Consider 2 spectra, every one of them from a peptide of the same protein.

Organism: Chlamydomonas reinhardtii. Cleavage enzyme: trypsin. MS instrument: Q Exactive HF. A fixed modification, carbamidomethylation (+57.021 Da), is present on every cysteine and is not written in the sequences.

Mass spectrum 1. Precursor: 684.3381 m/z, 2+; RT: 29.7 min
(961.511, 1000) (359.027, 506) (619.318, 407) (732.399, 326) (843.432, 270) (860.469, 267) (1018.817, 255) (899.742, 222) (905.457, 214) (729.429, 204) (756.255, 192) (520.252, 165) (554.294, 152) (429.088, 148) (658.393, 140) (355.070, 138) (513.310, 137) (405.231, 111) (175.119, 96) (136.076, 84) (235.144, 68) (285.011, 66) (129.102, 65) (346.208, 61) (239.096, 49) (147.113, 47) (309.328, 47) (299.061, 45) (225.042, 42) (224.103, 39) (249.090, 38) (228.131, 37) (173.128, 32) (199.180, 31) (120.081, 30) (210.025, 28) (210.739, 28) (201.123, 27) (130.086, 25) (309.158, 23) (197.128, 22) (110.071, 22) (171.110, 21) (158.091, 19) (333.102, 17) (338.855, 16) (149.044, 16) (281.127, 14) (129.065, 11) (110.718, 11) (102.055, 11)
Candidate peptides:
  GTTM(ox)TQIVDMVR (near certain)
Interpreted peaks:
mz,ion
158.091,y1-NH3
175.119,y1
249.090,int TM(ox)
405.231,y3
520.252,y4
619.318,y5
732.399,y6
843.432,y7-NH3
860.469,y7
961.511,y8

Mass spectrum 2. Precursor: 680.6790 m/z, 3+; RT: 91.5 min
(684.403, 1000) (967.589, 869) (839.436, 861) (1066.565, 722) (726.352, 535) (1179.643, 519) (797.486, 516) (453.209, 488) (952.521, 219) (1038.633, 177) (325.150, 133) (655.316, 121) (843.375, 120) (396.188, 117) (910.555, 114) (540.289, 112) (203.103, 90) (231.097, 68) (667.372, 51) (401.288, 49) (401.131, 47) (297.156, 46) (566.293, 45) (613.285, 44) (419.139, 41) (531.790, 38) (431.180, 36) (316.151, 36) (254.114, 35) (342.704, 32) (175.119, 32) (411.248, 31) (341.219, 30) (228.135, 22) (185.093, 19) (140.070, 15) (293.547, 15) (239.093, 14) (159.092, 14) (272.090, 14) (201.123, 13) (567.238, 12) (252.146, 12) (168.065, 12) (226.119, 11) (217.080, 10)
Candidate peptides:
  TESDSEVLLNILADEVHR (near certain)
Interpreted peaks:
mz,ion
175.119,y1
203.103,a2
217.080,int ES
228.135,int LN
231.097,b2
316.151,int SEV
341.219,int LLN
411.248,y3
419.139,int ESDS
431.180,int DSEV
540.289,y4
655.316,y5
726.352,y6
839.436,y7
843.375,b8-H2O
952.521,y8
1066.565,y9
1179.643,y10

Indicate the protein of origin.
amidophosphoribosyltransferase (CHLRE_05g234638v5, A0A2K3DSL4).

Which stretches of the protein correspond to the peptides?
TESDSEVLLNILADEVHR (208-225), GTTMTQIVDMVR (462-473).

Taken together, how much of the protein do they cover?
Residue count: 30 covered of 598 total (5%).